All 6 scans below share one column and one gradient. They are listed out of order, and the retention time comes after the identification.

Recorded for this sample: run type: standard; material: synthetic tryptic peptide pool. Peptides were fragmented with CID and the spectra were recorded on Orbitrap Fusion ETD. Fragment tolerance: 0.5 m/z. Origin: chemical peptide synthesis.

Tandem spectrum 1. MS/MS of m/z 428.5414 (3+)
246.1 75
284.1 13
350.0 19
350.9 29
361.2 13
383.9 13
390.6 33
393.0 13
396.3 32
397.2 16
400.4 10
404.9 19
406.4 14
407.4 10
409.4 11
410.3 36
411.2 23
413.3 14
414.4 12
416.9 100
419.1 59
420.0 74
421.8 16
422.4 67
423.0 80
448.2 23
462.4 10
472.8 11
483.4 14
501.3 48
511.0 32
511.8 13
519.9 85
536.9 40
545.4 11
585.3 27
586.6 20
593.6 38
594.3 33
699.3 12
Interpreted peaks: 246.1 y2 +AR, 361.2 y3 +D, 448.2 y4 +S, 545.4 y9²⁺, 593.6 y10²⁺ +P, 396.3 y10³⁺, 419.1 b7²⁺, 462.4 b8²⁺ +S, 519.9 b9²⁺ +D, 284.1 b5-H2O²⁺ or y5-H2O²⁺, 585.3 b5 or y5, 699.3 y6 or b6
Plausible peptides:
1. PPNIYNHSDAR (99%)
tR = 15.9 min

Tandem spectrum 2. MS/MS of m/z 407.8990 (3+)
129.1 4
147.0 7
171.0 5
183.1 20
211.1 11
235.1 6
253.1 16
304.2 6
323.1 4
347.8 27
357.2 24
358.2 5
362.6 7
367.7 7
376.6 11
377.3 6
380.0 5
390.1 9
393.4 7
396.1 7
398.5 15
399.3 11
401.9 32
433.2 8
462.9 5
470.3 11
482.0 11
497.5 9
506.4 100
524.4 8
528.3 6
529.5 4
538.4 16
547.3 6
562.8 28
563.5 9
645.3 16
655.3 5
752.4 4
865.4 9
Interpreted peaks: 147.0 y1 +K, 357.2 y3 +PL, 470.3 y4 +I, 304.2 y5²⁺ +H, 347.8 y6²⁺ +S, 462.9 y8²⁺ +TE, 506.4 y9²⁺ +S, 562.8 y10²⁺ +L, 211.1 b2 +PL, 528.3 b5 +STE, 752.4 b7 +SH, 376.6 b7²⁺, 865.4 b8 +I, 433.2 b8²⁺, 482.0 b9²⁺ +P, 538.4 b10²⁺ +L, 129.1 y1-H2O, 497.5 y9-H2O²⁺, 367.7 b7-H2O²⁺, 183.1 a2, 401.9 parent-H2O³⁺, 358.2 y3 13C
Plausible peptides:
1. PLSTESHIPLK (99%)
tR = 25.1 min

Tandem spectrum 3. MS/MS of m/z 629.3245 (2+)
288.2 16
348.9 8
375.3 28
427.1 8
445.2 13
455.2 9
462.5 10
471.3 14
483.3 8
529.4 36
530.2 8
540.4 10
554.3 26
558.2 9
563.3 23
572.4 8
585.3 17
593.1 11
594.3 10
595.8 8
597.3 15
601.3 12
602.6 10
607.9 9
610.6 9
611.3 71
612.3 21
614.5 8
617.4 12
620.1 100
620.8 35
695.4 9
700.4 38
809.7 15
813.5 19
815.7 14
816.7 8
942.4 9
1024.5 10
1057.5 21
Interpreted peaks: 563.3 y5, 700.4 y6 +H, 813.5 y7 +I, 942.4 y8 +E, 1057.5 y9 +D, 529.4 y9²⁺, 445.2 b4, 558.2 b5 +I, 695.4 b6 +H, 1024.5 b9 +TEV, 427.1 b4-H2O, 288.2 a3, 620.1 parent-H2O²⁺
Plausible peptides:
1. SLDEIHTEVSK (90%)
tR = 22.6 min

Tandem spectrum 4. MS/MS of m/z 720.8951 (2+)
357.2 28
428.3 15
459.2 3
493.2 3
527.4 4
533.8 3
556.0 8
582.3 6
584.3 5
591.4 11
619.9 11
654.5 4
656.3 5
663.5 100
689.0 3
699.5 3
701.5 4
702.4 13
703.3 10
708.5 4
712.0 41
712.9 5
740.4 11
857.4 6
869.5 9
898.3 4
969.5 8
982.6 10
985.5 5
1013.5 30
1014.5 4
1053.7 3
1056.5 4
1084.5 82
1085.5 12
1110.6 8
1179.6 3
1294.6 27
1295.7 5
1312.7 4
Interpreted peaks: 357.2 y3 +PIK, 428.3 y4 +A, 527.4 y5 +V, 584.3 y6 +G, 740.4 y7 +R, 869.5 y8 +E, 982.6 y9 +L, 1053.7 y10 +A, 1110.6 y11 +G, 556.0 y11²⁺, 619.9 y13²⁺ +GA, 663.5 y14²⁺ +S, 459.2 b6, 701.5 b8 +LE, 857.4 b9 +R, 1013.5 b11 +GV, 1084.5 b12 +A, 1294.6 b14 +PI, 654.5 y14-H2O²⁺, 985.5 a11, 1056.5 a12, 591.4 y12²⁺ or b13²⁺, 712.0 parent-H2O²⁺, 1014.5 b11 13C, 1085.5 b12 13C, 1295.7 b14 13C
Plausible peptides:
1. DSGAGALERGVAPIK (99%)
tR = 28.6 min

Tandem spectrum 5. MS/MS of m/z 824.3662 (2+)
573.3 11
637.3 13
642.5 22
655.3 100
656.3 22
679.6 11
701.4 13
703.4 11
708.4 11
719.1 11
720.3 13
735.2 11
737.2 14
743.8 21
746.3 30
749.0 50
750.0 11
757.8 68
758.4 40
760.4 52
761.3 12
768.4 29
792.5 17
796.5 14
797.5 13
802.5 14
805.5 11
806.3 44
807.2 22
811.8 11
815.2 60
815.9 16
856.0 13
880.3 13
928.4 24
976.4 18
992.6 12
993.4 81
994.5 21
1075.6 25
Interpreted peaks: 655.3 y6, 768.4 y7 +L, 928.4 y8 +C(+57.02), 1075.6 y9 +F, 746.3 y12²⁺ +C(+57.02)QQ, 573.3 b5, 720.3 b6 +F, 880.3 b7 +C(+57.02), 993.4 b8 +L, 637.3 y6-H2O, 703.4 b6-NH3, 976.4 b8-NH3, 815.2 parent-H2O²⁺, 656.3 y6 13C, 994.5 b8 13C
Plausible peptides:
1. GVC(+57.02)QQFC(+57.02)LPSHTVD (99%)
tR = 34.5 min

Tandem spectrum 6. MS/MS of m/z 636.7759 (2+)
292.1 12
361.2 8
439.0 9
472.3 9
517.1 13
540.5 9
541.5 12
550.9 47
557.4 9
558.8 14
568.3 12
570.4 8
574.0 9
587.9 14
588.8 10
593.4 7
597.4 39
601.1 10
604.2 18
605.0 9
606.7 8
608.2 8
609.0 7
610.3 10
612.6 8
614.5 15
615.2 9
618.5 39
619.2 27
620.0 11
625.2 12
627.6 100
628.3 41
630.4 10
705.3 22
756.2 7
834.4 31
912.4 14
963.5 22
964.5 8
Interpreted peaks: 361.2 y3 +GER, 517.1 y5 +GV, 604.2 y6 +S, 705.3 y7 +T, 834.4 y8 +E, 963.5 y9 +E, 550.9 y10²⁺ +H, 608.2 y11²⁺ +D, 439.0 b4, 568.3 b5 +E, 756.2 b7 +TS, 912.4 b9 +GV, 292.1 b3-H2O, 627.6 parent-H2O²⁺, 605.0 y6 13C, 964.5 y9 13C
Plausible peptides:
1. GDHEETSGVGER (99%)
tR = 10.1 min